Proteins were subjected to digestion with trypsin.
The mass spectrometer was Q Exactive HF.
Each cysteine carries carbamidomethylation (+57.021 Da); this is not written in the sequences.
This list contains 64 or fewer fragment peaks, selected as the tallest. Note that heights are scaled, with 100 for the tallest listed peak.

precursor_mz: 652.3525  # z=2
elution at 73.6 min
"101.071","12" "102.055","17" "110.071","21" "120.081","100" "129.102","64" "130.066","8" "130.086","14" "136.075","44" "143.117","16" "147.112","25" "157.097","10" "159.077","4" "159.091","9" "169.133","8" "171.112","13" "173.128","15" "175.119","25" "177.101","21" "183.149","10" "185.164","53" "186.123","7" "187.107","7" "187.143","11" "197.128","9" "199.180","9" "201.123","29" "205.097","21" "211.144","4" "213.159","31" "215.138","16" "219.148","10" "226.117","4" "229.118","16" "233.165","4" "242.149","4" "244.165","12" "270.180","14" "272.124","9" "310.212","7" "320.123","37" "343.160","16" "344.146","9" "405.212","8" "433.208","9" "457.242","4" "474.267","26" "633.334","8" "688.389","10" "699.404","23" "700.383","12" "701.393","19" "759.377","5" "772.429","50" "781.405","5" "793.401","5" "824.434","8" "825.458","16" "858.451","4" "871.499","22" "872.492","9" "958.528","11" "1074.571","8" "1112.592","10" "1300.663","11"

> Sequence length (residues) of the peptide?
Its length is 12 residues.

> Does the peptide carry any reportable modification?
No, nothing to report.

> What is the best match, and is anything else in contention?
1. GFDLVANLPTTR, 0.99

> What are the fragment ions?
  120.081 immonium F
  175.119 y1
  177.101 a2
  205.097 b2
  320.123 b3
  405.212 a4
  433.208 b4
  457.242 y4-17
  474.267 y4
  701.393 y6
  772.429 y7
  871.499 y8

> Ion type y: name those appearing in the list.
y1, y4, y6, y7 and y8.

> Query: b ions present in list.
b2, b3 and b4.

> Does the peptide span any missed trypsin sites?
Zero.